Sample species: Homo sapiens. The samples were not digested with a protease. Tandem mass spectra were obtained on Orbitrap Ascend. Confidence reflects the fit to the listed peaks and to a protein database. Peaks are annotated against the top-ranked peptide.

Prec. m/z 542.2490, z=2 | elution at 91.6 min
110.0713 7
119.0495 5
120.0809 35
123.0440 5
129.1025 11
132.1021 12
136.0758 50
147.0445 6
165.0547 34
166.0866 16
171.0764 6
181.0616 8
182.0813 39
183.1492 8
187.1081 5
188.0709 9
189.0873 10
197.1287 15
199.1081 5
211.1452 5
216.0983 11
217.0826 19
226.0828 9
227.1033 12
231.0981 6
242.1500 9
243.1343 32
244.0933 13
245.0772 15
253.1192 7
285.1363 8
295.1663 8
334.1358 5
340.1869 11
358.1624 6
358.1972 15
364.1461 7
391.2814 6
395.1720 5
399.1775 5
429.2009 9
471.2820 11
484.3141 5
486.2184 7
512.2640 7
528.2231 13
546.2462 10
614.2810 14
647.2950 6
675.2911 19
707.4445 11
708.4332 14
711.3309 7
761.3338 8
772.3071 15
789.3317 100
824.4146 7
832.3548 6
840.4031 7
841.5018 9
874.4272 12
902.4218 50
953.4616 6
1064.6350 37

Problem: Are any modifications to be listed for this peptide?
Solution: No.

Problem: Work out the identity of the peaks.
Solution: 182.08 is y1 | 295.17 is y2 | 840.40 is y6 | 244.09 is b2 | 528.22 is b4 | 675.29 is b5 | 789.33 is b6 | 395.17 is b6++ | 902.42 is b7 | 226.08 is b2-H2O | 772.31 is b6-NH3 | 216.10 is a2 | 647.30 is a5 | 761.33 is a6 | 874.43 is a7 | 285.14 is internal FH | 399.18 is internal HFN | 512.26 is internal HFNI | 546.25 is internal FHFN | 110.07 is immonium H | 120.08 is immonium F | 136.08 is immonium Y

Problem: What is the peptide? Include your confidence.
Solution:
- NEFHFNIY [confident]
Another precursor seems to contribute: DELQQPLEL (2+), giving 132.10 is y1 | 245.08 is b2 | 358.16 is b3 | 471.28 is y4 | 486.22 is b4 | 614.28 is b5 | 711.33 is b6 | 824.41 is b7 | 953.46 is b8